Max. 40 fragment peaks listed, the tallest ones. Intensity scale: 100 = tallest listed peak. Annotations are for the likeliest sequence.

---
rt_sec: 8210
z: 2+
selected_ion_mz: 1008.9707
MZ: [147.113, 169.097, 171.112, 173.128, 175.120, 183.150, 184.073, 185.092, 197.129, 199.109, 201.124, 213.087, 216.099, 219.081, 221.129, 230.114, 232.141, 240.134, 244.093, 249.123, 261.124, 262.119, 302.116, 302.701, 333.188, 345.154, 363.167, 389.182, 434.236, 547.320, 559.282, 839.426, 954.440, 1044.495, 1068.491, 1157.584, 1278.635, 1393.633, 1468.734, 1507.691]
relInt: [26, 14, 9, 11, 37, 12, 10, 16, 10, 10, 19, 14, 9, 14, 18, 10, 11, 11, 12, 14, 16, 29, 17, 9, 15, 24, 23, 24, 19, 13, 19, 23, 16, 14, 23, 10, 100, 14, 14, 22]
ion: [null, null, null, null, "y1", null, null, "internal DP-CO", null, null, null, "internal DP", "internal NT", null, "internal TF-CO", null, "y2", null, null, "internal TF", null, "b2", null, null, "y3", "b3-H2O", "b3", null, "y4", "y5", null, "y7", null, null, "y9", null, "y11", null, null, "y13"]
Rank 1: FNTFNDPLNDYELTTGR (near certain, 99%)
Mass error: +2.2 ppm; Intensity explained: 56%; Organism: Caenorhabditis elegans; Neutral mass: 2015.927 Da; Order not fixed by the main ion series: F1-N2, N5-D6, P7-L8, N9-D10, Y11-E12

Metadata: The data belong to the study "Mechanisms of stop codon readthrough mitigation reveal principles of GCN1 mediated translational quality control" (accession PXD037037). The study's record names Caenorhabditis elegans and Homo sapiens. The protein sample was treated with trypsin for digestion. MS2 spectra: HCD, acquired on Q Exactive HF.